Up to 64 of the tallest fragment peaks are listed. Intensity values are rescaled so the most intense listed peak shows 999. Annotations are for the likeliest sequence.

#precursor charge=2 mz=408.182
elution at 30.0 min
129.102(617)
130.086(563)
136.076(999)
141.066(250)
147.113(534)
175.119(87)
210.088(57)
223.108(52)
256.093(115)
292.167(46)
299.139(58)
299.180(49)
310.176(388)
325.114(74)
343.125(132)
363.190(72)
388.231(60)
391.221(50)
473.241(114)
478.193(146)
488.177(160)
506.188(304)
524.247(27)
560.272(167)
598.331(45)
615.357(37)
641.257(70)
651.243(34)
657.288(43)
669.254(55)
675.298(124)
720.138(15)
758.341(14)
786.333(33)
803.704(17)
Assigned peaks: 147.113 (y1), 310.176 (y2), 473.241 (y3), 560.272 (y4), 657.288 (y5), 758.341 (y6), 256.093 (b3), 343.125 (b4), 506.188 (b5), 669.254 (b6), 129.102 (y1-H2O), 130.086 (y1-NH3), 292.167 (y2-H2O), 141.066 (b2-H2O), 325.114 (b4-H2O), 488.177 (b5-H2O), 651.243 (b6-H2O), 478.193 (a5), 641.257 (a6), 136.076 (immonium Y)
Proposed peptide: GTN(-nh3)SYYK
Reliability: 0.75
Observed mass: 814.349 Da

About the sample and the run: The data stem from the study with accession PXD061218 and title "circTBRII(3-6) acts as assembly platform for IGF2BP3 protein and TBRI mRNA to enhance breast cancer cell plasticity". Taxonomy: Homo sapiens. Sample conditions: strain: MDA-MB-231; material: cell lysate; extract: RNA pull-down with biotinylated antisense probe, on-bead tryptic digest. The proteins were cleaved with trypsin. Instrument = Orbitrap Exploris 480; fragmentation = HCD.